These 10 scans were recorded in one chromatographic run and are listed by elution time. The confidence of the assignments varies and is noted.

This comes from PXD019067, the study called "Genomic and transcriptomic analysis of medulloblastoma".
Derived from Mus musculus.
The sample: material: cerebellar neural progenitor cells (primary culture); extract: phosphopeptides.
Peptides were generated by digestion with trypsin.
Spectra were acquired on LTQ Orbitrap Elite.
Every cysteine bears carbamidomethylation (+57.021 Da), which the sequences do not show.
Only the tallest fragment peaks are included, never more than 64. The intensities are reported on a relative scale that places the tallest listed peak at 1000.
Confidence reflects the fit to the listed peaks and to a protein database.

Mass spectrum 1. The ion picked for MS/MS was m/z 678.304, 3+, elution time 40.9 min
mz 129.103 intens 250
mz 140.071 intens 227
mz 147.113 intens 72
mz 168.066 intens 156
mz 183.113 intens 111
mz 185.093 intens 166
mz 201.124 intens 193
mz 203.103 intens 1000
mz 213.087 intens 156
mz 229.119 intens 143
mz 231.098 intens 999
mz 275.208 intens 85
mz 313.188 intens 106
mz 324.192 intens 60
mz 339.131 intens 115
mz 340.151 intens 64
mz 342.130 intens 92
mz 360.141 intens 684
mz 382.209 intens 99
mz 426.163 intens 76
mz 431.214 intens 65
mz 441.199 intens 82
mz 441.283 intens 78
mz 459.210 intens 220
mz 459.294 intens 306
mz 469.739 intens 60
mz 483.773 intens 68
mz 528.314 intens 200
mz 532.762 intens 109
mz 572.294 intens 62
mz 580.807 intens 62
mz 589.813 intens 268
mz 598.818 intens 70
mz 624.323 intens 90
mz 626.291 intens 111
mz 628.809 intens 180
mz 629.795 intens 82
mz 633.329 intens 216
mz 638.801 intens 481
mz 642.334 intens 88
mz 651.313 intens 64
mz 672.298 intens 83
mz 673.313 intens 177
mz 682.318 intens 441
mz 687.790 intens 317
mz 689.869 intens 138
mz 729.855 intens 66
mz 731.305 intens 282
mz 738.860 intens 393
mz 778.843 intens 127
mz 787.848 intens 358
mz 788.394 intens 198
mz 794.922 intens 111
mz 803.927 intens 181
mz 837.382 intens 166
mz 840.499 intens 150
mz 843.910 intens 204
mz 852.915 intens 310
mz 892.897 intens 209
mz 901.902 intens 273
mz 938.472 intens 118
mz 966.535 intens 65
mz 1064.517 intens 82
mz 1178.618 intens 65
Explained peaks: 203.103 (a2); 231.098 (b2); 360.141 (b3); 638.801 (y12-H3PO4++); 682.318 (y13-H3PO4++); 738.860 (y14-H3PO4++); 787.848 (y14++); 687.790 (y12++); 852.915 (y16-H3PO4++); 459.294 (y4); 731.305 (y13++); 901.902 (y16++); 129.103 (y1-H2O); 459.210 (b4); 892.897 (y16-H2O++); 528.314 (y5-H3PO4); 788.394 (y15-H3PO4++); 201.124 (int LS); 185.093 (int SP); 837.382 (y15++); 213.087 (b2-H2O); 840.499 (y8-H3PO4); 229.119 (int EV); 778.843 (y14-H2O++); 938.472 (y8); 183.113 (int LS-H2O); 626.291 (y5); 532.762 (y10-H3PO4++); 313.188 (int PSK); 342.130 (b3-H2O); 275.208 (y2); 672.298 (prec-H2O+++); 441.199 (b4-H2O); 1064.517 (y10-H3PO4); 441.283 (y4-H2O); 147.113 (y1); 431.214 (a4); 572.294 (b5); 469.739 (y8++)
Proposed sequence: TEEVLSPDGS(ph)PSKS(ph)PSKK
Confidence: very likely, 95%

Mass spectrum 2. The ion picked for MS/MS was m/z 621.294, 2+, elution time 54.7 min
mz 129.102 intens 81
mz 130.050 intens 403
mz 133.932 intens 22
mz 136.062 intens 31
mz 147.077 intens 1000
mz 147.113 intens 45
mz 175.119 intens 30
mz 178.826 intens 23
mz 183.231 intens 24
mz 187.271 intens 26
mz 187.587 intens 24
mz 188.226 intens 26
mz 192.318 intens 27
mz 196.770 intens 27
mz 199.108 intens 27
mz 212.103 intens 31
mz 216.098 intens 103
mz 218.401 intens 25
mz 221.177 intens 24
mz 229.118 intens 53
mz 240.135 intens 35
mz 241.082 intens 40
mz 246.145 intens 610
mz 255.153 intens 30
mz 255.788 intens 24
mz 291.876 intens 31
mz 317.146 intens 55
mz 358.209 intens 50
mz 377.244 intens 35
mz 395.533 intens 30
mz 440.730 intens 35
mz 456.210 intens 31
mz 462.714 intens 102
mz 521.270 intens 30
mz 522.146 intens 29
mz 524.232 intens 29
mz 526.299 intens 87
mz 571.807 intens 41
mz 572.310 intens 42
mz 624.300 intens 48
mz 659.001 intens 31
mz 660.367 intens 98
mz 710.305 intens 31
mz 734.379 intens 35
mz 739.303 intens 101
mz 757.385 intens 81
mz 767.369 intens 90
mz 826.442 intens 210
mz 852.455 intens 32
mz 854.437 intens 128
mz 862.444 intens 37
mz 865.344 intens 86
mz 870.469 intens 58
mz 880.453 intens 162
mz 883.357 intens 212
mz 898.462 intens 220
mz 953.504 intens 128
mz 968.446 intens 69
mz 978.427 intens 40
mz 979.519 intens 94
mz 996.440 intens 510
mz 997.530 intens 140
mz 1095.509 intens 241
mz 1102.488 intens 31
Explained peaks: 147.077 (y1); 246.145 (y2); 996.440 (b9); 130.050 (y1-NH3); 1095.509 (b10); 898.462 (b9-H3PO4); 883.357 (b8); 997.530 (b10-H3PO4); 739.303 (b6); 526.299 (b5-H3PO4); 865.344 (b8-H2O); 968.446 (a9); 229.118 (y2-NH3); 358.209 (b3); 572.310 (prec-H3PO4++); 978.427 (b9-H2O); 240.135 (b2-NH3)
Proposed sequence: KQTS(ph)VDSGIVQ
Confidence: very likely, 95%

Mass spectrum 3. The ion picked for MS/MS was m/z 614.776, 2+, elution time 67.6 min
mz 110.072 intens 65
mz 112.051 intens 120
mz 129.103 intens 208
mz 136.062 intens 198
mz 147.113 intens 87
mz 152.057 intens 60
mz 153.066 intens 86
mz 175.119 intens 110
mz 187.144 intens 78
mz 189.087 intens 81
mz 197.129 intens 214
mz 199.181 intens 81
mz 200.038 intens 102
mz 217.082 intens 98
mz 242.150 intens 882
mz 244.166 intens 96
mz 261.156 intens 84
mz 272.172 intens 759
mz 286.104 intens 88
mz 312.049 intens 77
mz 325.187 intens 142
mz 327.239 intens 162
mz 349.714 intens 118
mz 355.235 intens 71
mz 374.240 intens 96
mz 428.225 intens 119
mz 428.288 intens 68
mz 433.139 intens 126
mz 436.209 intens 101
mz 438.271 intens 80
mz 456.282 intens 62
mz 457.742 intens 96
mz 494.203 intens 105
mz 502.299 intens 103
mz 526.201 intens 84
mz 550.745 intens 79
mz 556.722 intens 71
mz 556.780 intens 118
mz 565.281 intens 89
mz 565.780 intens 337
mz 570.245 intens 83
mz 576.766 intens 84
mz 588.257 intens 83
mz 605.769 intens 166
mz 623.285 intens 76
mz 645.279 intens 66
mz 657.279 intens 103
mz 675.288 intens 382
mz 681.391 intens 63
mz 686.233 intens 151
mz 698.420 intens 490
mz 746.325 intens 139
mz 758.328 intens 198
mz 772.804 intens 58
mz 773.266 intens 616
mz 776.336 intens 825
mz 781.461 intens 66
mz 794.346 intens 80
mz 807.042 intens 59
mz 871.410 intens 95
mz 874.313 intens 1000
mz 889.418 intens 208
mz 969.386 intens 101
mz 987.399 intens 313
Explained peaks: 874.313 (y7); 242.150 (b3); 776.336 (y7-H3PO4); 272.172 (y2); 773.266 (y6); 675.288 (y6-H3PO4); 565.780 (prec-H3PO4++); 987.399 (y8); 889.418 (y8-H3PO4); 605.769 (prec-H2O++); 327.239 (a4); 686.233 (y5); 428.225 (y4-H3PO4); 175.119 (y1); 494.203 (y8++); 969.386 (y8-H2O); 526.201 (y4); 588.257 (y5-H3PO4); 570.245 (y10-H2O++); 189.087 (int TS); 438.271 (b5-H2O); 550.745 (y9++); 355.235 (b4); 428.288 (a5); 456.282 (b5)
Proposed sequence: AGLLTSCSS(ph)PR
Confidence: very likely, 95%
Other candidates: AGLLTSCS(ph)SPR (long shot, 5%)
Too few site-determining ions to place the modification firmly.

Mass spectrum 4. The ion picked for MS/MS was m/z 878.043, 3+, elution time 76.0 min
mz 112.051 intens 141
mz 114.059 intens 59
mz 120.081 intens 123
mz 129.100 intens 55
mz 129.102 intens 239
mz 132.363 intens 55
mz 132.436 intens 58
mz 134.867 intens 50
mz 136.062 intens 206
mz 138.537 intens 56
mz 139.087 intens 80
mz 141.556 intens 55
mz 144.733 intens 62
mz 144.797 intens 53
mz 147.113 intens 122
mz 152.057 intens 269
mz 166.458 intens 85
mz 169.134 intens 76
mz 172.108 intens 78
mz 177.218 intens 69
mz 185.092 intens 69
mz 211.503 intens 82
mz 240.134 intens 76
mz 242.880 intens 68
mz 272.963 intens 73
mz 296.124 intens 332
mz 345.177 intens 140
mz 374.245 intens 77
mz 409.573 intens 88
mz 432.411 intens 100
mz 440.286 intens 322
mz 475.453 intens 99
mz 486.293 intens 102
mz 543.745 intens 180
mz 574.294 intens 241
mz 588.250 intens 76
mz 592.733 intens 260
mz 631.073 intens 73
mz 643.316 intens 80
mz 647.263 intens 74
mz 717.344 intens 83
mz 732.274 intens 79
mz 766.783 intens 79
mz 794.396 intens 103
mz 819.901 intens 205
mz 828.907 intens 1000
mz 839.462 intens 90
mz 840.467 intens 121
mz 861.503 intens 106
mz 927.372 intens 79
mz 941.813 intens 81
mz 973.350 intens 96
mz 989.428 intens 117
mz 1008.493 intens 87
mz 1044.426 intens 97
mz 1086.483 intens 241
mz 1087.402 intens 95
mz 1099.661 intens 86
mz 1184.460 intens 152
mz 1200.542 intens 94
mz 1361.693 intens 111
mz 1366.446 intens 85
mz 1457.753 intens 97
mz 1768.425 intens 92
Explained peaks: 592.733 (y11++); 1086.483 (y11-H3PO4); 574.294 (y5); 543.745 (y11-H3PO4++); 1184.460 (y11); 345.177 (b3); 120.081 (immonium F); 989.428 (y10-H3PO4); 1087.402 (y10); 1200.542 (b12); 717.344 (y14-H3PO4++); 643.316 (y6-H3PO4)
Proposed sequence: SKEPSSPGTDDVFTPGSSDS(ph)PSSQR
Confidence: very likely, 85%

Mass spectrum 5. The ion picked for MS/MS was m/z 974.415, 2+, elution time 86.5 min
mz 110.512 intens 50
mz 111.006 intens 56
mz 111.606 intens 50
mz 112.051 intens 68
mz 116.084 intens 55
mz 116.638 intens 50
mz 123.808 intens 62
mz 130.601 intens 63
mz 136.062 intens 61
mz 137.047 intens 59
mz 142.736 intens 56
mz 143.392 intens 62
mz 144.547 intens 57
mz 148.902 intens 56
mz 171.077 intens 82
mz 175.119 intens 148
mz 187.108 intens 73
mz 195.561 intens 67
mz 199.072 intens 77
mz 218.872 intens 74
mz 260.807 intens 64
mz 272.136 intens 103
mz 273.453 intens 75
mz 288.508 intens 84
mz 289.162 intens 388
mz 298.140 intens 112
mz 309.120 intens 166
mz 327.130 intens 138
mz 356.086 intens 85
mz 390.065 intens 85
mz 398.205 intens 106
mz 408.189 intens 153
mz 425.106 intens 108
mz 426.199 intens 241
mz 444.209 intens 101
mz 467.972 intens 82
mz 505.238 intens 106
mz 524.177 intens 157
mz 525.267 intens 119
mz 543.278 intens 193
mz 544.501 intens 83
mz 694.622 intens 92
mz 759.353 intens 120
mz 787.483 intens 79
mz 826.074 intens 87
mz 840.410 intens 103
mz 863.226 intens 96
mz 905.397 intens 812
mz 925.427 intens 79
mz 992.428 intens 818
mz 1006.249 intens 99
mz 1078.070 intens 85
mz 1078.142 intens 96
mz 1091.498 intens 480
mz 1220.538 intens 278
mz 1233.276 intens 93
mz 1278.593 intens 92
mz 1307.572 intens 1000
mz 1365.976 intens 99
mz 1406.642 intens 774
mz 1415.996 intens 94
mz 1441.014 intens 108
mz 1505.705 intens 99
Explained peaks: 1307.572 (y12); 992.428 (y9); 905.397 (y8); 1406.642 (y13); 1091.498 (y10); 289.162 (y2); 1220.538 (y11); 543.278 (b6-H3PO4); 524.177 (b5-H2O); 175.119 (y1); 759.353 (b8-H3PO4); 425.106 (b4-H2O); 505.238 (y4); 272.136 (y2-NH3); 444.209 (b5-H3PO4); 1505.705 (y14); 356.086 (b3); 925.427 (prec-H3PO4++); 187.108 (int SV)
Proposed sequence: S(ph)STSVVSEVSPSSETDNR
Confidence: toss-up, 55%
Other candidates: SS(ph)TSVVSEVSPSSETDNR (long shot, 30%); SST(ph)SVVSEVSPSSETDNR (long shot, 10%)
Too few site-determining ions to place the modification firmly.

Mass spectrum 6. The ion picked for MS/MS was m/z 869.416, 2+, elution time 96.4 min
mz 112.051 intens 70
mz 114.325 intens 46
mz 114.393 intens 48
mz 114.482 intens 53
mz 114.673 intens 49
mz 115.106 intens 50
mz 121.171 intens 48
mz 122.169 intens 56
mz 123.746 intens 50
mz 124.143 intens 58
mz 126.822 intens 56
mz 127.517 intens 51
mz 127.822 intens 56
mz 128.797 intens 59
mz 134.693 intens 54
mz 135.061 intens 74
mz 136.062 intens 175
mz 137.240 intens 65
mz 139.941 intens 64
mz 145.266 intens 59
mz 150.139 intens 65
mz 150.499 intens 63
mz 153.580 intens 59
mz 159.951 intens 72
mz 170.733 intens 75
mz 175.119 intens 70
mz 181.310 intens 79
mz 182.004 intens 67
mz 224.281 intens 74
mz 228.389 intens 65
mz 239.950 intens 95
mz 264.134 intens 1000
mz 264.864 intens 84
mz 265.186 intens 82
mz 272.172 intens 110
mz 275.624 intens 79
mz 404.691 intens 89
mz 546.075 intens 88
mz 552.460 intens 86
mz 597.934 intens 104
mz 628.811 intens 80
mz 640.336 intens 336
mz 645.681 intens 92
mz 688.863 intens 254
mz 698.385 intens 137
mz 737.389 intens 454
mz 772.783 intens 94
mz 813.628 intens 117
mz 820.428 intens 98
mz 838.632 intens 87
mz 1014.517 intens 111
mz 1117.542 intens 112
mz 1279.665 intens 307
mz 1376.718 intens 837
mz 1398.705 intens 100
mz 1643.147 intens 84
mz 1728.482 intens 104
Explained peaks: 264.134 (b3-H3PO4); 1376.718 (y14); 737.389 (y15++); 640.336 (y13++); 1279.665 (y13); 688.863 (y14++); 698.385 (y6); 1014.517 (y10); 820.428 (prec-H3PO4++); 175.119 (y1)
Proposed sequence: S(ph)PPPPPASAASPPESLR
Confidence: very likely, 90%

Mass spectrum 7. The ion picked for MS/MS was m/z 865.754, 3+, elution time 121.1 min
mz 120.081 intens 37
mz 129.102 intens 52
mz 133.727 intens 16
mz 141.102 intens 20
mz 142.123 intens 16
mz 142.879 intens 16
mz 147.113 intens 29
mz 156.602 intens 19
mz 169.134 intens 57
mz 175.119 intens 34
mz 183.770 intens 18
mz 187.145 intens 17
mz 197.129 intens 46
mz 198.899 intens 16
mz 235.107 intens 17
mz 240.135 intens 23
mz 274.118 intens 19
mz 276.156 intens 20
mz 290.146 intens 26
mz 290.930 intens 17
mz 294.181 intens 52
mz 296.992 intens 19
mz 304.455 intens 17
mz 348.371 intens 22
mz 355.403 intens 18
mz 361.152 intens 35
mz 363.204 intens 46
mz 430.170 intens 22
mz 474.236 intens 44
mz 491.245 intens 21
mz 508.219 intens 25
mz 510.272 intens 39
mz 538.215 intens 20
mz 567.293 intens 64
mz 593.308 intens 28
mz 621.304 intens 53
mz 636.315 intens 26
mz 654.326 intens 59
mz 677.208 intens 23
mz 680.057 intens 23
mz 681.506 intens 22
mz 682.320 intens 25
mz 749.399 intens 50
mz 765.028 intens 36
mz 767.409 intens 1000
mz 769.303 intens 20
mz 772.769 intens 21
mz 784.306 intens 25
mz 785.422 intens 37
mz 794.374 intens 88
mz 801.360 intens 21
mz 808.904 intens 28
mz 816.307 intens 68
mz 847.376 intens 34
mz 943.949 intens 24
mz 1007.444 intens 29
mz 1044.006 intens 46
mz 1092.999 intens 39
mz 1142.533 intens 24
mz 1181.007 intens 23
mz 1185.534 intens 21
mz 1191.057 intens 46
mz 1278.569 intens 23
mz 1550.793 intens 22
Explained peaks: 794.374 (y21+++); 294.181 (b3-H2O); 129.102 (y1-H2O); 1044.006 (b19-H2O++); 197.129 (b2-H2O); 1191.057 (y21++); 1092.999 (y19++); 147.113 (y1); 1007.444 (y8); 808.904 (y14++); 1142.533 (y20++); 943.949 (y17-H3PO4++); 1278.569 (y11); 491.245 (y4); 276.156 (y2); 187.145 (a2)
Proposed sequence: LTPVSLSNS(ph)PIKGVDCQEVSQEK
Confidence: likely, 70%
Other candidates: LTPVSLS(ph)NSPIKGVDCQEVSQEK (long shot, 15%)
Too few site-determining ions to place the modification firmly.

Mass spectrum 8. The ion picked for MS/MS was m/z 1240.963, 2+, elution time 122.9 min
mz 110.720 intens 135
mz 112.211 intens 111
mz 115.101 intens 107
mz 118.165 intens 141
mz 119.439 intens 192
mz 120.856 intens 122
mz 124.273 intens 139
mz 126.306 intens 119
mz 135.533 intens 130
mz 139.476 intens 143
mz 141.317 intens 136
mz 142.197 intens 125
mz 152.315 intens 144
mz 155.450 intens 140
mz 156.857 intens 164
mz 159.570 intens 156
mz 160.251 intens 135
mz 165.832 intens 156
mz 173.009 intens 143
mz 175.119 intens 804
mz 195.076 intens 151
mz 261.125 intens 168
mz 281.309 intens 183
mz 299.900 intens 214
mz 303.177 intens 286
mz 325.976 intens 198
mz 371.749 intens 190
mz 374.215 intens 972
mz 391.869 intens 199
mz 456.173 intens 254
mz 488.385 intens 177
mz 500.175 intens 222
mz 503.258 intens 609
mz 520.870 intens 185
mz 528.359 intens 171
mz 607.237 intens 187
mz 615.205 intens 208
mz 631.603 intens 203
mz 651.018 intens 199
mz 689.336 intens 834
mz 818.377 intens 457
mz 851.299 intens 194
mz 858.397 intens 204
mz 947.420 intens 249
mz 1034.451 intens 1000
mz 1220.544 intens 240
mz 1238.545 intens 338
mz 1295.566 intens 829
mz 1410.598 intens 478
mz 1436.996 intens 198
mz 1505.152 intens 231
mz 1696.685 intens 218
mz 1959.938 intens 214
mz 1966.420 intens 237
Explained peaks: 1034.451 (y8); 374.215 (y3); 689.336 (y5); 1295.566 (y11); 175.119 (y1); 503.258 (y4); 1410.598 (y12); 818.377 (y6); 1238.545 (y10); 303.177 (y2); 456.173 (b4-H2O); 947.420 (y7); 1220.544 (y10-H2O); 1696.685 (y15)
Proposed sequence: ETQDS(ph)GSGNDDGGFSEEWEAQR
Confidence: toss-up, 45%
Other candidates: ETQDSGS(ph)GNDDGGFSEEWEAQR (long shot, 30%); ET(ph)QDSGSGNDDGGFSEEWEAQR (long shot, 20%)
Too few site-determining ions to place the modification firmly.

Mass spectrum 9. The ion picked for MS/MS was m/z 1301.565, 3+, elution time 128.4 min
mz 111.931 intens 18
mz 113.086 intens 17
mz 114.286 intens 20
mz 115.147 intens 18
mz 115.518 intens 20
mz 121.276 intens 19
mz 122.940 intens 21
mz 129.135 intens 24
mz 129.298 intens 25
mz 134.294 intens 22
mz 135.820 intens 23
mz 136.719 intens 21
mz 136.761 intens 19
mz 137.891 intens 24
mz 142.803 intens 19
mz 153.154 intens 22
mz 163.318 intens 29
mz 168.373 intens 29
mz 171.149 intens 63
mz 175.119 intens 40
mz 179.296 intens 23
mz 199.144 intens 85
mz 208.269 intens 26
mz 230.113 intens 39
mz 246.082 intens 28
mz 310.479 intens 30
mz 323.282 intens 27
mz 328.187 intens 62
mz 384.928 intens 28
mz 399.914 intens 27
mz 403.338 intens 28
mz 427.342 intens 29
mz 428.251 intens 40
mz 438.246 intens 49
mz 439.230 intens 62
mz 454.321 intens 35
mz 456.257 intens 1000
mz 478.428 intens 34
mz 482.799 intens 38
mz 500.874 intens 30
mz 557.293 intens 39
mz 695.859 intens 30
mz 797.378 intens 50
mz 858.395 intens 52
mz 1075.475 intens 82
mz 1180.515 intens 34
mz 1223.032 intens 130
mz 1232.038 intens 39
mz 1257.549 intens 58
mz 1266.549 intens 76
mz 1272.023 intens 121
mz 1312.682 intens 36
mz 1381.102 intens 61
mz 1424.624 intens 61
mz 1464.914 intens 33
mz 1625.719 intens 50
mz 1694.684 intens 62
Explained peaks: 456.257 (y4); 1223.032 (y22-H3PO4++); 1272.023 (y22++); 199.144 (b2); 1075.475 (y19++); 1266.549 (y23-H3PO4++); 171.149 (a2); 328.187 (b3); 439.230 (y4-NH3); 1424.624 (y27-H3PO4++); 1381.102 (y26-H3PO4++); 858.395 (b7); 797.378 (y7); 438.246 (y4-H2O); 175.119 (y1); 230.113 (int TQ); 557.293 (b5)
Proposed sequence: VVETQWDVSSAASPES(ph)PEECARPEEPASPEDPPSR
Confidence: likely, 80%
Other candidates: VVETQWDVSSAASPESPEECARPEEPAS(ph)PEDPPSR (long shot, 10%)
Too few site-determining ions to place the modification firmly.

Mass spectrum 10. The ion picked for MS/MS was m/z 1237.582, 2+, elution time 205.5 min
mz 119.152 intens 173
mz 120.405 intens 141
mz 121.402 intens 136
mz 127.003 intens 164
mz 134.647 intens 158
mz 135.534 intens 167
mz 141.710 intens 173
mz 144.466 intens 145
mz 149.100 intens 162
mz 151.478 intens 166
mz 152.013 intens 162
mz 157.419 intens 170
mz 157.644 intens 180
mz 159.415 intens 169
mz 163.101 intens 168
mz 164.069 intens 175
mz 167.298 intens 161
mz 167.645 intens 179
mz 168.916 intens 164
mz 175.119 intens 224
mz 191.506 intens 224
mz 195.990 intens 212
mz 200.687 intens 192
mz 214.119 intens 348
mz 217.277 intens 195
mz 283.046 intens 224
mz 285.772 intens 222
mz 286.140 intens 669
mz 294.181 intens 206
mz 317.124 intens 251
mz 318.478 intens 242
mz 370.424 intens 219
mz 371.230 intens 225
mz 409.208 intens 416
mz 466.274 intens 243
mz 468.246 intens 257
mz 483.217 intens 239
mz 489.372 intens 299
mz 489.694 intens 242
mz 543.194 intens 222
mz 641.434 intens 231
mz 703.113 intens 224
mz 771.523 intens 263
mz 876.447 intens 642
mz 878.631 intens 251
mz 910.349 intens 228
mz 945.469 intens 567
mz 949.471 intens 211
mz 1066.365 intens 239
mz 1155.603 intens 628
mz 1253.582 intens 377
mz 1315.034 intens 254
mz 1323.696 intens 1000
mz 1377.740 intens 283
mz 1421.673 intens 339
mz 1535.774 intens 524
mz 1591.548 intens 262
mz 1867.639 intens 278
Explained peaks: 1323.696 (y12-H3PO4); 286.140 (b3); 876.447 (y7); 1155.603 (y10-H3PO4); 945.469 (y8-H3PO4); 1535.774 (y14-H3PO4); 409.208 (y3); 1253.582 (y10); 1421.673 (y12); 468.246 (int PELQ); 294.181 (y2)
Proposed sequence: GDLLVNDNPDPAPLS(ph)PELQDFK
Confidence: very likely, 90%